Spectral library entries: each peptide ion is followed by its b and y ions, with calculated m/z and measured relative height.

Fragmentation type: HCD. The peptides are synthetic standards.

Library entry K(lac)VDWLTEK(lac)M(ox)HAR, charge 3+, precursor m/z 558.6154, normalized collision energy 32
175.119; 100% = y1,
192.111; 4% = y3^2,
246.156; 10% = y2,
300.192; 13% = b2,
365.687; 2% = y5^2,
383.215; 19% = y3,
408.219; 7% = b6^2,
415.219; 28% = b3,
480.732; 8% = y7^2,
530.250; 20% = y4,
537.274; 23% = y8^2,
687.827; 16% = y10^2,
714.845; 3% = b10^2,
730.366; 7% = y5,
737.361; 7% = y11^2,
859.409; 11% = y6,
960.457; 41% = y7,
1073.541; 10% = y8,
1144.589; 2% = b8,
1259.620; 1% = y9

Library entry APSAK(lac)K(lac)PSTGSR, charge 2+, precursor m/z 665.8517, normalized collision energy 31
169.097; 23% = b2,
175.119; 9% = y1,
256.129; 13% = b3,
262.151; 2% = y2,
302.656; 1% = y6^2,
319.172; 5% = y3,
327.166; 10% = b4,
402.714; 2% = y7^2,
412.729; 1% = b7^2,
420.220; 6% = y4,
456.245; 12% = b8^2,
502.772; 5% = y8^2,
507.252; 4% = y5,
527.282; 12% = b5,
535.280; 1% = b10^2,
538.291; 3% = y9^2,
581.807; 1% = y10^2,
604.305; 100% = y6,
630.333; 43% = y11^2,
727.398; 15% = b6,
804.421; 41% = y7,
824.451; 2% = b7,
1004.537; 17% = y8,
1012.531; 1% = b9,
1075.574; 14% = y9,
1162.606; 31% = y10,
1259.659; 2% = y11

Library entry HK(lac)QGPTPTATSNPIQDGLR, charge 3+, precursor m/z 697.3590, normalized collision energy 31
175.119; 42% = y1,
233.624; 2% = b3^2,
262.135; 3% = b4^2,
288.203; 7% = y2,
310.661; 6% = b5^2,
338.182; 34% = b2,
345.224; 34% = y3,
361.185; 12% = b6^2,
399.727; 61% = y7^2,
456.749; 4% = y8^2,
460.251; 29% = y4,
466.241; 11% = b3,
495.754; 2% = b9^2,
500.265; 1% = y9^2,
523.262; 12% = b4,
546.278; 12% = b10^2,
550.788; 4% = y10^2,
586.307; 2% = y11^2,
588.310; 27% = y5,
685.357; 18% = y13^2,
695.341; 4% = b13^2,
701.394; 7% = y6,
721.363; 91% = b6,
798.447; 100% = y7,
818.416; 4% = b7,
873.426; 1% = b16^2,
912.490; 28% = y8,
919.463; 12% = b8,
990.500; 15% = b9,
999.522; 34% = y9,
1091.548; 4% = b10,
1100.569; 13% = y10,
1171.607; 5% = y11,
1178.580; 2% = b11,
1272.654; 1% = y12,
1292.623; 11% = b12,
1369.707; 1% = y13,
1502.760; 2% = b14